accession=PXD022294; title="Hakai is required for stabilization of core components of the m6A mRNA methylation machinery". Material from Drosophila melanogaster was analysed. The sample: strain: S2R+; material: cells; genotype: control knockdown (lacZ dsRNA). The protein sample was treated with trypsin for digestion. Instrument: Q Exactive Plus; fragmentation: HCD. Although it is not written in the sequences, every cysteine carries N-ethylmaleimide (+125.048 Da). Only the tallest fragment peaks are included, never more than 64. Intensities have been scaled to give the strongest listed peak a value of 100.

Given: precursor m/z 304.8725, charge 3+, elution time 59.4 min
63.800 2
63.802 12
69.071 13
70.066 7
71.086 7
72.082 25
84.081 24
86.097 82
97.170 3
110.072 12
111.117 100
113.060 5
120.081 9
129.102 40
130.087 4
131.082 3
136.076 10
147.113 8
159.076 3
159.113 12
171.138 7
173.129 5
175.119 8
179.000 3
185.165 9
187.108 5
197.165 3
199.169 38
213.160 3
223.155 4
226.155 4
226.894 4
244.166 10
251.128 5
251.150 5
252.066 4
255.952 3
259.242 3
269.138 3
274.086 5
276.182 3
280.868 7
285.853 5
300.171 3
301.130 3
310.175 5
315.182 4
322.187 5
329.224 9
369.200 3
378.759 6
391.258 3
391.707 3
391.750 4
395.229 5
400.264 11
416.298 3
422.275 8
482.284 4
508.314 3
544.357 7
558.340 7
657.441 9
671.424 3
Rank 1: IKIWKPK
Probability correct: 0.98
PTMs: none
Formula: C46H77N11O8
Calculated monoisotopic mass: 911.5957 Da
Precursor mass error: +0.0 ppm
Share of listed intensity explained: 32%
Neutral mass: 911.596 Da
Annotation:
y(1): 147.113
y(2): 244.166
y(4): 558.340
y(5): 671.424
y(6) 2+: 400.264
y(1)-H2O: 129.102
y(1)-NH3: 130.087
y(2)-H2O: 226.155
y(6)-NH3 2+: 391.750
P immonium: 70.066
K-NH3 immonium: 84.081
L/I immonium: 86.097